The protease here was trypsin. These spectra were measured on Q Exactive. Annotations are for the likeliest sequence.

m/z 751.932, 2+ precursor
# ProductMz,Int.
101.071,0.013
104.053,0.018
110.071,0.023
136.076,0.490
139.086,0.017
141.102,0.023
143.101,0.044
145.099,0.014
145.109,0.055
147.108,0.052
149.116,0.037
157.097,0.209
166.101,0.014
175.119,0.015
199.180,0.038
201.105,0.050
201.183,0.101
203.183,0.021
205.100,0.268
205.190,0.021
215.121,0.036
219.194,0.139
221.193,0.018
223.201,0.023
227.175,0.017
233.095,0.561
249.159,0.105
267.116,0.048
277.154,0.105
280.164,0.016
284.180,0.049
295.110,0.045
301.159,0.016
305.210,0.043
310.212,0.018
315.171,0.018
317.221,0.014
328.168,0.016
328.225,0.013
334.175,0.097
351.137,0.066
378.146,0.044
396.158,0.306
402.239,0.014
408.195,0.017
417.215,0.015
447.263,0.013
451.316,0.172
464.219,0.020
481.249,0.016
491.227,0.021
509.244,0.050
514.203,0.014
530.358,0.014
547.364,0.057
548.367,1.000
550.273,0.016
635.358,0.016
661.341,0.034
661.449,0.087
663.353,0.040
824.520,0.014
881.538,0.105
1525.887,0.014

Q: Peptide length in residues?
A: The peptide has 10 residues.

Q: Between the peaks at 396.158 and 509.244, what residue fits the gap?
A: Difference 113.086, in line with leucine or isoleucine (L/I) (residue mass 113.084).

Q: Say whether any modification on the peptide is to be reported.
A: Yes. Modification entry: an iTRAQ 8-plex tag on K10.

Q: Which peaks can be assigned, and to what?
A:
104.053: immonium M
136.076: immonium Y
199.180: internal LL-CO
205.100: a2
227.175: internal LL
233.095: b2
249.159: internal YL-CO
267.116: internal MY-CO
277.154: internal YL
295.110: internal MY
305.210: cleaved tag
334.175: internal LGY
378.146: b3-H2O
396.158: b3
408.195: internal MYL
451.316: y1
481.249: a4
491.227: b4-H2O
509.244: b4
530.358: y2-H2O
548.367: y2
661.341: b6-H2O
661.449: y3
824.520: y4
881.538: y5

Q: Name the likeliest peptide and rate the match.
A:
#1 TMYLLGYIPK(+304.21), probability 99%